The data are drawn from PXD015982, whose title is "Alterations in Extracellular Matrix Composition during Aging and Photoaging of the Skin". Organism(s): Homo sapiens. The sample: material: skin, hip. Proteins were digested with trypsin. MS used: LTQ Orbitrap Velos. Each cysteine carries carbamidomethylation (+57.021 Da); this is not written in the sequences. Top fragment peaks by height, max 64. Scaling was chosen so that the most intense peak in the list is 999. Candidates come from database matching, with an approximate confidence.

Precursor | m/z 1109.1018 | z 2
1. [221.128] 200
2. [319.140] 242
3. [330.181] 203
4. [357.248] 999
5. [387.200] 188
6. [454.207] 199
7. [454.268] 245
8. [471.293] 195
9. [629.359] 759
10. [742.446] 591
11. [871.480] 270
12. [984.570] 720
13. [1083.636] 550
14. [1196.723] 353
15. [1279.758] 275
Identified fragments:
mz,ion
357.248,y3
471.293,y4
629.359,y6
742.446,y7
871.480,y8
984.570,y9
1083.636,y10
1196.723,y11
454.268,y4-NH3
1279.758,y12-CH4SO
330.181,b3-H2O
319.140,int(FNG)
Ranking: {"VTFNGLNQM[Oxidation]IVIELGTNPLK": "very likely, 90%"}
PTMs: oxidation on M9 | Theoretical neutral mass: 2216.1875 Da | Error: +0.7 ppm | Matched intensity: 90% | Bond coverage: 8 of 19 | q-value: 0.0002 | Source protein: Decorin (DCN, P07585) | Protein positions: 168-187 | Organism: Homo sapiens | Residues whose order the peaks leave open: V1-M9, G15-T16, P18-K20